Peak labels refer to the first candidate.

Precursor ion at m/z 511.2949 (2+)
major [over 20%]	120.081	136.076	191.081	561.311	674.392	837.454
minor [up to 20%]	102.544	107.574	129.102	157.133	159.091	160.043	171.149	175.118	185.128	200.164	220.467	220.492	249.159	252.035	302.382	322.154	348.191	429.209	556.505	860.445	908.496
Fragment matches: 175.118 [y1], 561.311 [y4], 674.392 [y5], 837.454 [y6], 908.496 [y7], 185.128 [b2], 348.191 [b3], 157.133 [a2], 136.076 [immonium Y], 159.091 [immonium W]
Peptide call: LAYIWSLR, probability 99%
Modified residues: none; Precursor error: -0.4 ppm; Matched intensity: 58%; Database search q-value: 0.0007; Observed mass: 1020.575 Da; Residues the ladder does not order: W5-L7

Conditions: The enzyme used for digestion was trypsin. Instrument: Orbitrap Fusion. Charge deconvolution was applied to those fragments whose charge was readable.